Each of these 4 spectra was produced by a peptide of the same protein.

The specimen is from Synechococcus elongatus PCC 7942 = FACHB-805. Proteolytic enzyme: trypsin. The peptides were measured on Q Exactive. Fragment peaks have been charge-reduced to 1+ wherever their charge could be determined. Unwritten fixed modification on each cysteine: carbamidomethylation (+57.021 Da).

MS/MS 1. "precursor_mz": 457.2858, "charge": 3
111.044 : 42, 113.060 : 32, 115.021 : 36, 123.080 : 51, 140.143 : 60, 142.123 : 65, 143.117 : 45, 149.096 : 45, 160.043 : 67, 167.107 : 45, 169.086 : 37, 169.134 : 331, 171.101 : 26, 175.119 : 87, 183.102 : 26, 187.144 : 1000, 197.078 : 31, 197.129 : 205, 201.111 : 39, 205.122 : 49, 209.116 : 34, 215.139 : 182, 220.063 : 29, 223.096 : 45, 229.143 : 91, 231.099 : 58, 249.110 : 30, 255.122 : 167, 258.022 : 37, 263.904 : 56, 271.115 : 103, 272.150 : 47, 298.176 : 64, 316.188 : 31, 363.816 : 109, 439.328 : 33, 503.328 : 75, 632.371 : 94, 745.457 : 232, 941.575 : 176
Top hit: TLTIPVIETVKR
Confidence in the match: 99%
Could also be: none
Peak assignments:
y1: 175.119
y4: 503.328
y5: 632.371
y6: 745.457
y8: 941.575
b2: 215.139
b3: 316.188
b2-H2O: 197.129
b3-H2O: 298.176
a2: 187.144
int. ET: 231.099

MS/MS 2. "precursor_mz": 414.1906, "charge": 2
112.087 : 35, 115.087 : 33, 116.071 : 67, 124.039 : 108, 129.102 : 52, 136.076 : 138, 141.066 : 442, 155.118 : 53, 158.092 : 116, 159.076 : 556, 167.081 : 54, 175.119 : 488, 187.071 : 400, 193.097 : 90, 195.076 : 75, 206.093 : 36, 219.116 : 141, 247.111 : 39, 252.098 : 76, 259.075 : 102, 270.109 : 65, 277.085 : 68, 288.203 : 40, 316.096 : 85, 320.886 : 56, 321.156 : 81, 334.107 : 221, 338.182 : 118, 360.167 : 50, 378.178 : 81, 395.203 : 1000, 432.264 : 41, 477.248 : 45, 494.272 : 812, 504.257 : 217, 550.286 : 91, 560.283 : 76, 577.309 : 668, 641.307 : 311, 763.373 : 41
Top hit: GEM[Oxidation]VGYR
Confidence in the match: 99%
Could also be: none
Peak assignments:
y1: 175.119
y2: 338.182
y3: 395.203
y4: 494.272
y5: 641.307
y5++: 321.156
b2: 187.071
b3: 334.107
y1-NH3: 158.092
y3-NH3: 378.178
y4-NH3: 477.248
y5-CH4SO: 577.309
b3-CH4SO: 270.109
b3-H2O: 316.096
a2: 159.076
int. M[Oxidation]V-CO: 219.116
int. M[Oxidation]V: 247.111
int. EM[Oxidation]-H2O: 259.075
int. EM[Oxidation]: 277.085
imm. R-NH3: 112.087
imm. Y: 136.076

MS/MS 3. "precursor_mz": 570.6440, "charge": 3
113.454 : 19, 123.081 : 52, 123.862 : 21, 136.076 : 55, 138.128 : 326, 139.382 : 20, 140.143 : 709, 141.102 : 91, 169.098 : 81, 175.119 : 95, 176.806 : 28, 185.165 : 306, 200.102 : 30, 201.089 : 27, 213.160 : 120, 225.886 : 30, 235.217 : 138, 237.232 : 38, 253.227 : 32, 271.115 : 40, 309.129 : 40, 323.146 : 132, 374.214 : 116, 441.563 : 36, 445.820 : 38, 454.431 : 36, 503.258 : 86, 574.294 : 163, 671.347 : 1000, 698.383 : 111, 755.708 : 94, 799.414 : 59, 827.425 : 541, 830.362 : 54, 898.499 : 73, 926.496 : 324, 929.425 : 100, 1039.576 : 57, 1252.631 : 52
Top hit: LRLEADEVLPAEAQR
Confidence in the match: 99%
Could also be: none
Peak assignments:
y1: 175.119
y3: 374.214
y4: 503.258
y5: 574.294
y6: 671.347
b6: 698.383
b7: 827.425
b8: 926.496
b9: 1039.576
a8: 898.499
int. PA-CO: 141.102
int. PA: 169.098
int. VL-CO: 185.165
int. AQ: 200.102
int. EA: 201.089
int. VL: 213.160

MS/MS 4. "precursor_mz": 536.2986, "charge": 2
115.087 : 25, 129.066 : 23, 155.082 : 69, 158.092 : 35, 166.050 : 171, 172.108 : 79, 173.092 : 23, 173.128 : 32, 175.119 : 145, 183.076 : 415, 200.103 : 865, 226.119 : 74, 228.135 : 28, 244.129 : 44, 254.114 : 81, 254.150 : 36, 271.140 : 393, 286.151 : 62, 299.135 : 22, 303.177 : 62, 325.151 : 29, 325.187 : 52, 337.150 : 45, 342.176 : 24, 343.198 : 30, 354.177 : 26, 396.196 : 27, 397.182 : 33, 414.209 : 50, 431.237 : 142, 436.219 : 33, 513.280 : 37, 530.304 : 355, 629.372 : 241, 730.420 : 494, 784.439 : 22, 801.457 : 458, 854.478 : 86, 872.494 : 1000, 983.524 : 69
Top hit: AQAATVVQQR
Confidence in the match: 99%
Could also be: none
Peak assignments:
y1: 175.119
y2: 303.177
y3: 431.237
y4: 530.304
y5: 629.372
y6: 730.420
y7: 801.457
y8: 872.494
b2: 200.103
b3: 271.140
b4: 342.176
y1-NH3: 158.092
y2-NH3: 286.151
y3-NH3: 414.209
y4-NH3: 513.280
y8-H2O: 854.478
y9-NH3: 983.524
b2-NH3: 183.076
b3-NH3: 254.114
b4-NH3: 325.151
a2: 172.108
int. AT-H2O: 155.082
int. AT: 173.092
int. AAT-H2O: 226.119
int. VQ: 228.135
int. AAT: 244.129
int. AATV: 343.198

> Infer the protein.
Band 7 protein (SEA0026, Q54705).

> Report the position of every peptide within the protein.
GEMVGYR (74-80), TLTIPVIETVKR (87-98), AQAATVVQQR (260-269), LRLEADEVLPAEAQR (316-330).

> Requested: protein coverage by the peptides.
44 of the 446 residues, or 10%.